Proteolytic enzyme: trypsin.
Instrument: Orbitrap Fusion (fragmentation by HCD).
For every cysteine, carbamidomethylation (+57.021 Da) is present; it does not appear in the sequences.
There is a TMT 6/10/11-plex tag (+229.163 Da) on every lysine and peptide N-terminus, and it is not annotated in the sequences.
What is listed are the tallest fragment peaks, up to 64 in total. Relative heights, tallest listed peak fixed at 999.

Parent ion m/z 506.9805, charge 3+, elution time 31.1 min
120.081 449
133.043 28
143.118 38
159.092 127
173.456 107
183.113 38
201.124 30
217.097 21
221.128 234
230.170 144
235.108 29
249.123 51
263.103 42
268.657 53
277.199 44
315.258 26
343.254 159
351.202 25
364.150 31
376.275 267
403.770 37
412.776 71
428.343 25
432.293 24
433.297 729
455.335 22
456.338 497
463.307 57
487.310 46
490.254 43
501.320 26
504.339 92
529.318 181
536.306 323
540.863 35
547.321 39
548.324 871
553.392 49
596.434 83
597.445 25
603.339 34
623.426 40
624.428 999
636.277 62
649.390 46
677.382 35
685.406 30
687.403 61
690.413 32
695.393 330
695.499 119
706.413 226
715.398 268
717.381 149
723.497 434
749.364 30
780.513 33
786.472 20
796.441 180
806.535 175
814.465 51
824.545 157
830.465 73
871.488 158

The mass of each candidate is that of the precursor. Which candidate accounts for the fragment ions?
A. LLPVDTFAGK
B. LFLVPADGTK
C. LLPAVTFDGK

Candidate C. Ion types: b and y; matched: 6 for A, 2 for B and 11 for C.

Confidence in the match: 0.99
Annotation: 376.275 = y1 | 433.297 = y2 | 548.324 = y3 | 695.393 = y4 | 796.441 = y5 | 343.254 = b1 | 456.338 = b2 | 553.392 = b3 | 624.428 = b4 | 723.497 = b5 | 824.545 = b6 | 677.382 = y4-H2O | 806.535 = b6-H2O | 315.258 = a1 | 428.343 = a2 | 596.434 = a4 | 695.499 = a5 | 183.113 = int. VT-H2O | 201.124 = int. VT | 221.128 = int. TF-CO | 235.108 = int. FD-CO | 249.123 = int. TF | 263.103 = int. FD | 364.150 = int. TFD | 120.081 = F immonium | 230.170 = whole tag